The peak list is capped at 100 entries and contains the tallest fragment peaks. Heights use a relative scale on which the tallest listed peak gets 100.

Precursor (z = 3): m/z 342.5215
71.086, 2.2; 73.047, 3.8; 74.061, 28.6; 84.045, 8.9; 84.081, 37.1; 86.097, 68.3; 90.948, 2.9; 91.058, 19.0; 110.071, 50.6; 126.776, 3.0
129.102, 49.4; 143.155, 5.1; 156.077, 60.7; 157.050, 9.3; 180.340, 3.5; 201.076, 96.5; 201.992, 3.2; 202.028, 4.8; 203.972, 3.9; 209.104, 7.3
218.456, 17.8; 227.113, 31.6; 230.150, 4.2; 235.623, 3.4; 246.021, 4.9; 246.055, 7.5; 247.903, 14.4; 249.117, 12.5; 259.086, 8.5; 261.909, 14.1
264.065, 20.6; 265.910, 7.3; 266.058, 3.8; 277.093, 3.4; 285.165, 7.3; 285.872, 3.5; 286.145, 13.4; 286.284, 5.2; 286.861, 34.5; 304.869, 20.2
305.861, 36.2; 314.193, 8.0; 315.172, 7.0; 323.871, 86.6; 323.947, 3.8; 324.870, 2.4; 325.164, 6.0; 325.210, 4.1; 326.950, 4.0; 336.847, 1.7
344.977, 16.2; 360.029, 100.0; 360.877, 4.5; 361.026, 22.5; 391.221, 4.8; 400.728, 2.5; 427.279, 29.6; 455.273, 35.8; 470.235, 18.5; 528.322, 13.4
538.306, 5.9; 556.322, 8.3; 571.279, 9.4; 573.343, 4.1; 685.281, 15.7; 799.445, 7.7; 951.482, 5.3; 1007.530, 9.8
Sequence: RQGLTKDAH
Estimated confidence: very strong
Elemental formula: C42H72N16O14
Calculated monoisotopic mass: 1024.5414 Da
Share of listed intensity explained: 40%
Bonds covered: 5 of 8
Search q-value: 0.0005
Observed mass: 1024.543 Da
Residues whose order the peaks leave open: R1-Q2, G3-L4, K6-D7
Identified fragments:
86.097 → Imm-L/I
156.077 → y1
110.071 → Imm-H
84.081 → Imm-K-NH3
455.273 → b4
227.113 → y2
427.279 → a4
74.061 → Imm-T
470.235 → y4
286.145 → y5++
528.322 → a5
571.279 → y5
84.045 → Imm-Q-NH3
556.322 → b5
314.193 → a3
799.445 → b7
285.165 → b2
209.104 → y2-H2O
325.164 → b3-NH3
538.306 → b5-H2O
391.221 → b7-H2O++
235.623 → y4++
336.847 → parent-NH3+++

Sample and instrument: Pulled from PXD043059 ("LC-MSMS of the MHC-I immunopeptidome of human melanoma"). The sample is from Homo sapiens. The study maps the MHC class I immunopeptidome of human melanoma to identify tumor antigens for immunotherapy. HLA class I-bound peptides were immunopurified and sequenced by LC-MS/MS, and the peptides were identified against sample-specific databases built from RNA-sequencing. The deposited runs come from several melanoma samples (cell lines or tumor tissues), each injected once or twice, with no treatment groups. Conditions of this sample: extract: MHC class I immunoprecipitated peptides. These are peptides measured without any protease digest. For these measurements the instrument was orbitrap.